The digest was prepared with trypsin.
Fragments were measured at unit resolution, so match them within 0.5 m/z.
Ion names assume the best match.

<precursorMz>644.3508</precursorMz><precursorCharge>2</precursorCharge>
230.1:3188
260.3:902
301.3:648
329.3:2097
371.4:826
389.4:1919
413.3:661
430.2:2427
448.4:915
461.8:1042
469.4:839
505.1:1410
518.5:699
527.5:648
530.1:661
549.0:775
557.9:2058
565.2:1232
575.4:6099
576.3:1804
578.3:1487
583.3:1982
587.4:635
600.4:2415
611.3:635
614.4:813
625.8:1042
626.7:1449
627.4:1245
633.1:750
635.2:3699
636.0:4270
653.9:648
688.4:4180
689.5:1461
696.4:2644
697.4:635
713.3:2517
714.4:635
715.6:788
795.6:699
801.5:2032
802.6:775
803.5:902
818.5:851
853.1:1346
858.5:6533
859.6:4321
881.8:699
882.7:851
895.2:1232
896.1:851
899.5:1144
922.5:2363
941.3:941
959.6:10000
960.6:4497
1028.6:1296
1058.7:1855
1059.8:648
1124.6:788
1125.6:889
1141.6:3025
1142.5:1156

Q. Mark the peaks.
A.
260.3 → y2
389.4 → y3
575.4 → y4
688.4 → y5
801.5 → y6
858.5 → y7
959.6 → y8
1058.7 → y9
530.1 → y9²⁺
230.1 → b2
329.3 → b3
430.2 → b4
600.4 → b6
713.3 → b7
899.5 → b8
1028.6 → b9
1141.6 → b10
413.3 → b4-NH3
583.3 → b6-NH3
696.4 → b7-NH3
1124.6 → b10-NH3
635.2 → precursor-H2O²⁺
576.3 → y4 iso1
689.5 → y5 iso1
697.4 → b7-NH3 iso1
714.4 → b7 iso1
802.6 → y6 iso1
859.6 → y7 iso1
960.6 → y8 iso1
1059.8 → y9 iso1
1142.5 → b10 iso1

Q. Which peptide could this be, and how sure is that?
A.
* DNVTGLIWEIK	near certain

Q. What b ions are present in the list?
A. b2, b3, b4, b6, b7, b8, b9 and b10.

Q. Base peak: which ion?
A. The ion y8 gives the peak at m/z 959.6; it corresponds to the last 8 residues (TGLIWEIK), charge 1+.

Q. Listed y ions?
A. y2, y3, y4, y5, y6, y7, y8 and y9.

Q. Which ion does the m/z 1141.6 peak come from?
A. Peak at m/z 1141.6, assigned b10: the first 10 residues (DNVTGLIWEI), charge 1+.